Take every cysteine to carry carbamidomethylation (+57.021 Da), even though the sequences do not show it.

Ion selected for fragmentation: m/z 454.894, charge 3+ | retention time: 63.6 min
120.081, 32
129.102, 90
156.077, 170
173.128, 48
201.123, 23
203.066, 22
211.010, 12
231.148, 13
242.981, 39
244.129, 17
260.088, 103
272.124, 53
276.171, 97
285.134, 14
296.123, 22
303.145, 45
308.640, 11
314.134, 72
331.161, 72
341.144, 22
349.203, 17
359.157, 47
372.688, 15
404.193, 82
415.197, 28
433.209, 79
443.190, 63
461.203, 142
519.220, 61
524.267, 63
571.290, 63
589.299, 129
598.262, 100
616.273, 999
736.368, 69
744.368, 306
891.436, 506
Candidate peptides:
1) LSDGVFKPDTFH [firm]
Modified residues: none; Elemental formula: C63H91N15O19; Cleavages seen: 9 of 11; Measured neutral mass: 1361.660 Da; Termini: one end was not made by the enzyme; Order taken from the database: L1-S2, G4-V5
Peak labels: y(5) at 616.273, y(7) at 891.436, y(6) at 744.368, y(1) at 156.077, internal PDTF at 461.203, internal SDG at 260.088, y(5)-H2O at 598.262, internal FK at 276.171, y(3) at 404.193, internal PDT at 314.134, y(9)(2+) at 524.267, y(4) at 519.220, internal DGV at 272.124, a(2) at 173.128, internal SDGV at 359.157, y(2) at 303.145, F immonium at 120.081, b(2) at 201.123, internal SD at 203.066, internal PDT-H2O at 296.123, y(6)(2+) at 372.688, y(2)-H2O at 285.134, y(5)(2+) at 308.640

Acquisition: The sample was sourced from Homo sapiens. Sample details: clinical group: ovarian cancer metastasis; extract: ECM enrichment, urea solubilization, trypsin digest. Protease: trypsin. The instrument used was Q Exactive.